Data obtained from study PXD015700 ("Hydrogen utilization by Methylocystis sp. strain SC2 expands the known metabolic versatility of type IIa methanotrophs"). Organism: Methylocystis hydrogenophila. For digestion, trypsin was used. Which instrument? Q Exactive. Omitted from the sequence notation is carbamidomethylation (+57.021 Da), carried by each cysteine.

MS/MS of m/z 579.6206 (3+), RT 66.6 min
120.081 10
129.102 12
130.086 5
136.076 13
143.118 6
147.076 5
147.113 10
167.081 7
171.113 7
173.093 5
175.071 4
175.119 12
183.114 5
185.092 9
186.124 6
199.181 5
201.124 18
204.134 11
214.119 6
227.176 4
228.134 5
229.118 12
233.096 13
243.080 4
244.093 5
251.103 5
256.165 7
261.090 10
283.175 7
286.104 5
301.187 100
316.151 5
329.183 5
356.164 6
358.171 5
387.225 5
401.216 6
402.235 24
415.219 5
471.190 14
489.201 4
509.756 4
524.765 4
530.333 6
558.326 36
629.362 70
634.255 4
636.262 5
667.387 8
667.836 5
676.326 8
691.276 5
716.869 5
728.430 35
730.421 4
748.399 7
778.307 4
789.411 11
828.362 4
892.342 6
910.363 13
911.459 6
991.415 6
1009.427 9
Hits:
1. EMIDYGSNVVAGVTPGK (prob. 99%)
Modified residues: none; Elemental formula: C75H121N19O26S; Calculated monoisotopic mass: 1735.8451 Da; Precursor error: -2.9 ppm; Explained intensity: 73%; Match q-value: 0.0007; Neutral mass: 1735.840 Da
Ion assignments:
- y(1), 147.113
- y(2), 204.134
- y(3), 301.187
- y(4), 402.235
- y(6), 558.326
- y(7), 629.362
- y(8), 728.430
- b(2), 261.090
- b(4), 489.201
- b(8), 910.363
- b(9), 1009.427
- y(1)-H2O, 129.102
- y(1)-NH3, 130.086
- y(2)-H2O, 186.124
- y(3)-H2O, 283.175
- b(2)-H2O, 243.080
- b(3)-H2O, 356.164
- b(4)-H2O, 471.190
- b(5)-H2O, 634.255
- b(6)-H2O, 691.276
- b(7)-H2O, 778.307
- b(8)-H2O, 892.342
- b(9)-H2O, 991.415
- a(2), 233.096
- internal-VA-CO, 143.118
- internal-VA, 171.113
- internal-VT-H2O, 183.114
- internal-VT, 201.124
- internal-NV, 214.119
- internal-VAG, 228.134
- internal-ID, 229.118
- internal-AGVT, 329.183
- internal-GSNV, 358.171
- immonium Y, 136.076